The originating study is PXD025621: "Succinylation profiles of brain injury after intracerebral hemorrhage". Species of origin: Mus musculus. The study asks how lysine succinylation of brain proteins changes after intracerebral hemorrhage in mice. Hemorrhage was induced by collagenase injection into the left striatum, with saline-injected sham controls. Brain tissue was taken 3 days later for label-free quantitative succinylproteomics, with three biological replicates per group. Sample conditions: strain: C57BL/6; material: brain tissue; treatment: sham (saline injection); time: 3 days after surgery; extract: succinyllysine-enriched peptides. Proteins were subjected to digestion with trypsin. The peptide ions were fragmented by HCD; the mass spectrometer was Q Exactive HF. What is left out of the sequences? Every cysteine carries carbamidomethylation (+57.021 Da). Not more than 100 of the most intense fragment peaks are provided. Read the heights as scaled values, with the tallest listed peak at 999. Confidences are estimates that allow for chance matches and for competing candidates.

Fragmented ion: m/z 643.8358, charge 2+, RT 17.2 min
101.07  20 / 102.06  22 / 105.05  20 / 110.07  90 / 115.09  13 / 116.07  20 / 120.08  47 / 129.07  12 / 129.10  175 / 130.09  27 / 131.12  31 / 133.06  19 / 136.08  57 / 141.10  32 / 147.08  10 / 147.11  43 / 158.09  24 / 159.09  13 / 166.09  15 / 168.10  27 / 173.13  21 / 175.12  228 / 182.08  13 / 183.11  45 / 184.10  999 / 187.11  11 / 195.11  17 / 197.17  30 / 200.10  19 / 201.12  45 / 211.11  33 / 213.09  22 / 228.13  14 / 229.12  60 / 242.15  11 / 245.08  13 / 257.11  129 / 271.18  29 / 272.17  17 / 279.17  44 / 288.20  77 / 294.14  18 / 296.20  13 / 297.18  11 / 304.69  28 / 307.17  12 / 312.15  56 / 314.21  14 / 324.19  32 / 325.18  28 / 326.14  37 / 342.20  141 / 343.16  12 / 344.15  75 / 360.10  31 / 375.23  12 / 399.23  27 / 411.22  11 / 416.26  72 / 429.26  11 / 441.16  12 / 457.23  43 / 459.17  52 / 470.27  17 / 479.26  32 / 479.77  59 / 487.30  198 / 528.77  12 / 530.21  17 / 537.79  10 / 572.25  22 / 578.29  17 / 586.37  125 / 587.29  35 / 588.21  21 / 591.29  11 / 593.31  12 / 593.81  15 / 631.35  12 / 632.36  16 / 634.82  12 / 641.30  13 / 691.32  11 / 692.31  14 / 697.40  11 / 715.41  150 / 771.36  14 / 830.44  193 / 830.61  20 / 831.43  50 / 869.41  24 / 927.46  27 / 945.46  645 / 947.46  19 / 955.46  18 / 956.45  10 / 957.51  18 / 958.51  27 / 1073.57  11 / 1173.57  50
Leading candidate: LK[+100.0160]DDEVAQLR (0.99)
Molecular formula: C54H91N15O21 | Bonds covered: 9 of 9 | Source protein: L-lactate dehydrogenase B chain (Ldhb, P16125) | Organism: Mus musculus | Precursor neutral mass: 1285.657 Da | Order not fixed by the main ion series: none
Peaks accounted for:
- 175.12: y1 +R
- 288.20: y2 +L
- 416.26: y3 +Q
- 487.30: y4 +A
- 586.37: y5 +V
- 715.41: y6 +E
- 830.44: y7 +D
- 945.46: y8 +D
- 1173.57: y9 +K[+100.0160]
- 587.29: y9++
- 342.20: b2 +LK[+100.0160]
- 457.23: b3 +D
- 572.25: b4 +D
- 158.09: y1-NH3
- 271.18: y2-NH3
- 399.23: y3-NH3
- 470.27: y4-NH3
- 697.40: y6-H2O
- 927.46: y8-H2O
- 578.29: y9-H2O++
- 324.19: b2-H2O
- 325.18: b2-NH3
- 314.21: a2
- 634.82: precursor-H2O++
- 200.10: internal AQ
- 201.12: internal EV-CO
- 211.11: internal EV-H2O
- 229.12: internal EV
- 242.15: internal QL
- 245.08: internal DE
- 344.15: internal K[+100.0160]D
- 360.10: internal DDE
- 459.17: internal K[+100.0160]DD
- 588.21: internal K[+100.0160]DDE
- 101.07: Q immonium
- 102.06: E immonium